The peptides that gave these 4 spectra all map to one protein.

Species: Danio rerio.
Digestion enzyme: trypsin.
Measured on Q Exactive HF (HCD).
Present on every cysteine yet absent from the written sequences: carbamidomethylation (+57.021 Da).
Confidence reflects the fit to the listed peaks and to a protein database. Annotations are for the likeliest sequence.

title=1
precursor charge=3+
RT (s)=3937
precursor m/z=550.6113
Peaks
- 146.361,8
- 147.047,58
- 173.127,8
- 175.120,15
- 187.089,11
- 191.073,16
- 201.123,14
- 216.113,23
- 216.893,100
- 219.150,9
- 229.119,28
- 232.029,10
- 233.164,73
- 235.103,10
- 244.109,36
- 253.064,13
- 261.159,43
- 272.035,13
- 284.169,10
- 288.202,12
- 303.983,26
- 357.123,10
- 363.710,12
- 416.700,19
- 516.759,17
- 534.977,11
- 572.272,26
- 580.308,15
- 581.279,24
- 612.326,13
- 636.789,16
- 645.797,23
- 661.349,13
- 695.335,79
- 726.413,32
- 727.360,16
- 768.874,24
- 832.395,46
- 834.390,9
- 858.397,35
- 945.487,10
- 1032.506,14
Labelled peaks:
* 173.13 = internal SI-28
* 175.12 = y1
* 201.12 = internal SI
* 229.12 = internal VE
* 233.16 = a2
* 261.16 = b2
* 288.20 = y2
* 416.70 = y6^2+
* 516.76 = y8^2+
* 572.27 = y9-18^2+
* 580.31 = y4
* 581.28 = y9^2+
* 636.79 = y10-18^2+
* 645.80 = y10^2+
* 695.34 = y5
* 768.87 = y12^2+
* 832.40 = y6
* 945.49 = y7
* 1032.51 = y8
Proposed peptides:
  LFVEESIHDEYIR (0.99)

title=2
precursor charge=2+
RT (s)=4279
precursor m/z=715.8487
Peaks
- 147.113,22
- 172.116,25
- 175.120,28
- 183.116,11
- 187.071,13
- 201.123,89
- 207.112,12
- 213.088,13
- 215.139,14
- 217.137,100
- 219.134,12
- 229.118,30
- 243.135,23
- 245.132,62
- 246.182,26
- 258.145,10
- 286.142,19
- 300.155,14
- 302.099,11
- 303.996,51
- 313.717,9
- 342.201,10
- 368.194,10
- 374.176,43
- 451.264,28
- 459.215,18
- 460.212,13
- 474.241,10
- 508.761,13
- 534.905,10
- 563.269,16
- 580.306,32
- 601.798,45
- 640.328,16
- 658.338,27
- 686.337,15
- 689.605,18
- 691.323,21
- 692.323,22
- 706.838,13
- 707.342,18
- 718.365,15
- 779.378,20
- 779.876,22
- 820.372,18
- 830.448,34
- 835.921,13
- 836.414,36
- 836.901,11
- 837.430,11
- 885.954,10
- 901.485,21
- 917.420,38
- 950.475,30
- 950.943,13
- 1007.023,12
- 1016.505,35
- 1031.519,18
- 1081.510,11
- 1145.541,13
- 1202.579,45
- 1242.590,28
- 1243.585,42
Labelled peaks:
* 175.12 = y1
* 201.12 = a2
* 229.12 = b2
* 258.15 = a3
* 286.14 = b3
* 300.16 = internal LGE
* 302.10 = internal GED
* 451.26 = y3
* 508.76 = y8^2+
* 580.31 = y4
* 601.80 = y10^2+
* 658.34 = y11^2+
* 706.84 = precursor-18^2+
* 707.34 = precursor-17^2+
* 830.45 = y6
* 901.49 = y7
* 1016.51 = y8
* 1145.54 = y9
* 1202.58 = y10
Proposed peptides:
  DLGEDALHEYLR (0.99)

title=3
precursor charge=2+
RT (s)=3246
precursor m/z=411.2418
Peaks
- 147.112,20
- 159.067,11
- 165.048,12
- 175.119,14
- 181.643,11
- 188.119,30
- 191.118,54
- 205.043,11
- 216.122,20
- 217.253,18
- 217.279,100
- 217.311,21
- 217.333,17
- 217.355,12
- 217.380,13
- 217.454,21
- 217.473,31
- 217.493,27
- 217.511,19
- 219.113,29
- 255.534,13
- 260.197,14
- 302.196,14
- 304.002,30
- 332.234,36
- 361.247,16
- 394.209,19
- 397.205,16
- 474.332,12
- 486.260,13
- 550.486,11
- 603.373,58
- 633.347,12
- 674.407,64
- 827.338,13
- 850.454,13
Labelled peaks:
* 147.11 = y1
* 191.12 = a2
* 219.11 = b2
* 260.20 = y2
* 361.25 = y3
* 474.33 = y4
* 603.37 = y5
* 674.41 = y6
Proposed peptides:
  FAELTIK (0.99)

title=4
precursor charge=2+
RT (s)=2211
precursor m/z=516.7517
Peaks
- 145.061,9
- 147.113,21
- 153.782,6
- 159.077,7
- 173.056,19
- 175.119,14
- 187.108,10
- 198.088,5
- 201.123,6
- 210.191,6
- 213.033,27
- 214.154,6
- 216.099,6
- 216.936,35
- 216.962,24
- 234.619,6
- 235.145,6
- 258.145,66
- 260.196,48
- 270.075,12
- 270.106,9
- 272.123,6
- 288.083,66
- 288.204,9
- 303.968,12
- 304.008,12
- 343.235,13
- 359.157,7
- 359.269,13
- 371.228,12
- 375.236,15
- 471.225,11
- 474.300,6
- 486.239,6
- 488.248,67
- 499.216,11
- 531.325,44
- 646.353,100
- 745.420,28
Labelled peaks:
* 145.06 = a2
* 173.06 = b2
* 175.12 = y1
* 270.08 = b3-18
* 272.12 = internal GDV
* 288.08 = b3
* 375.24 = y3
* 474.30 = y4
* 531.33 = y5
* 646.35 = y6
* 745.42 = y7
Proposed peptides:
  DGDVDGVLSR (0.99)

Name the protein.
10-formyltetrahydrofolate dehydrogenase (aldh1l2, A0A8M1RK21).

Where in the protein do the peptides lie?
FAELTIK (630-636), LFVEESIHDEYIR (734-746), DGDVDGVLSR (838-847), DLGEDALHEYLR (904-915).

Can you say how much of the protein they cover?
5% of the protein: 42 of 923 residues.